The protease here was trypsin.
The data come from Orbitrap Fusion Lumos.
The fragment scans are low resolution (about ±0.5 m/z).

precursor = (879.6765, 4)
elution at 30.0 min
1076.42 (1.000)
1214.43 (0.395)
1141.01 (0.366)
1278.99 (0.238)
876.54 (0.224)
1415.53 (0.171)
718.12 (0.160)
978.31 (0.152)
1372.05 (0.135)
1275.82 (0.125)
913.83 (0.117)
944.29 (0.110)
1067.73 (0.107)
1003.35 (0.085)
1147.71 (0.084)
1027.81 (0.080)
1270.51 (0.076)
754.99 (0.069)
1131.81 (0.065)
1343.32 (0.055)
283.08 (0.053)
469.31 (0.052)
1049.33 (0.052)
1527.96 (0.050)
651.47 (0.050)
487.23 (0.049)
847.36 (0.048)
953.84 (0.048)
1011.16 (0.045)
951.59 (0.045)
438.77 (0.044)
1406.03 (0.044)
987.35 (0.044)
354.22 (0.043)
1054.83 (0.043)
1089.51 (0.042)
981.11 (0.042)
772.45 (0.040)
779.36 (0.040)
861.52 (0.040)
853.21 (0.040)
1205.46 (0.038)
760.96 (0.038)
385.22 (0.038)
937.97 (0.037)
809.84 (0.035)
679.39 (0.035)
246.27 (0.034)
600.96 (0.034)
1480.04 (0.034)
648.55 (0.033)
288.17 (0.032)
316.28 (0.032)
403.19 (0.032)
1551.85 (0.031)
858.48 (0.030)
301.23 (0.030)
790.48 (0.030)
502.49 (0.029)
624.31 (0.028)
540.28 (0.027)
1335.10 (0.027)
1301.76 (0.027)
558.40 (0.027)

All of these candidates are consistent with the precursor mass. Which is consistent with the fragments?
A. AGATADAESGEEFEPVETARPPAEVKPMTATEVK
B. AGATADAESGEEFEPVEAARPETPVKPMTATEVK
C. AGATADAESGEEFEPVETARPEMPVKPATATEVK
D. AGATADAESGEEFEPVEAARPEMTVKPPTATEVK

Best fit: B

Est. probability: 99%
Assignments:
246.27 → y2
283.08 → b4-H2O
301.23 → b4
354.22 → b5-H2O
438.77 → y8²⁺
487.23 → b6
540.28 → b7-H2O
558.40 → b7
600.96 → y11²⁺
648.55 → y6
651.47 → y12²⁺
718.12 → y20³⁺
779.36 → y7
858.48 → y8-H2O
876.54 → y8
913.83 → y17²⁺
944.29 → y26³⁺
978.31 → y18²⁺
1027.81 → y19²⁺
1076.42 → y20²⁺
1089.51 → b12
1141.01 → y21²⁺
1214.43 → y22²⁺
1278.99 → y23²⁺
1301.76 → y12
1343.32 → y24²⁺
1372.05 → y25²⁺
1415.53 → y26²⁺
1527.96 → y14